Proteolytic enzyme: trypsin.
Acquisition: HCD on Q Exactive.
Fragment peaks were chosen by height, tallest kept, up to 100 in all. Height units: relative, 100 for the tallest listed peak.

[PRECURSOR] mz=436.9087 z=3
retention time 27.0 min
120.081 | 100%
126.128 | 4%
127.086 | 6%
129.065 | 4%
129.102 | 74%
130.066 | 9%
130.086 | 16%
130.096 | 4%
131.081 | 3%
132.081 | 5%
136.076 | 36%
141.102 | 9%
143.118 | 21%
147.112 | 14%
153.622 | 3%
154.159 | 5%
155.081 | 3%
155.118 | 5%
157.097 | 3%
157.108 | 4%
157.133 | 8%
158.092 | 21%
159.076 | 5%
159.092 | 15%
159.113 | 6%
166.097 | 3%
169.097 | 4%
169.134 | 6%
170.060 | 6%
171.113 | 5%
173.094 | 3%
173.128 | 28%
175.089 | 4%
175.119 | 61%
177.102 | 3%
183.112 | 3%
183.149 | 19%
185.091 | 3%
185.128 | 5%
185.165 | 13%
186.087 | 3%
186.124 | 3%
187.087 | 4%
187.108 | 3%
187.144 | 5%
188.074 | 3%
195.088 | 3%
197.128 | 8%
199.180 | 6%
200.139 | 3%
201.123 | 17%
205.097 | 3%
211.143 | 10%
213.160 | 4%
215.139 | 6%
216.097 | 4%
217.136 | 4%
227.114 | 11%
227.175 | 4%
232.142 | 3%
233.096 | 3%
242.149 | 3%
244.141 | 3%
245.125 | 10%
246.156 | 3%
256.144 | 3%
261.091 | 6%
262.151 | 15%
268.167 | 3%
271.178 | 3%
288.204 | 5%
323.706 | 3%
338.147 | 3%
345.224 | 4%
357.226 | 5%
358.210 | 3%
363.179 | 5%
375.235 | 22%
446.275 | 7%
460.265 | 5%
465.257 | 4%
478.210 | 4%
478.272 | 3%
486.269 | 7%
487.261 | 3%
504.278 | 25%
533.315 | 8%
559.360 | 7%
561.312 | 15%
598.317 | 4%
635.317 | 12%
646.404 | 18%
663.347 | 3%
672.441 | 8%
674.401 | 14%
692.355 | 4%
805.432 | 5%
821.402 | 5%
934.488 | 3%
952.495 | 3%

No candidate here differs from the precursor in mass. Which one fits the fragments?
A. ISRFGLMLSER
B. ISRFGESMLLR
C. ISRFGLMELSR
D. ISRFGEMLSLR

C, namely ISRFGLMELSR.

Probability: 99%
Assignments:
y1: 175.119
y2: 262.151
y3: 375.235
y4: 504.278
y5: 635.317
y8: 952.495
y10^2: 598.317
b2: 201.123
b3: 357.226
b5: 561.312
b6: 674.401
b7: 805.432
b8: 934.488
y1-H2O: 157.108
y1-NH3: 158.092
y2-H2O: 244.141
y2-NH3: 245.125
y3-NH3: 358.210
y4-H2O: 486.269
b2-H2O: 183.112
b4-NH3: 487.261
a2: 173.128
a5: 533.315
a6: 646.404
internal-GL-CO: 143.118
internal-GL: 171.113
internal-FG-CO: 177.102
internal-FG: 205.097
internal-ME-CO: 233.096
internal-ME: 261.091
immonium F: 120.081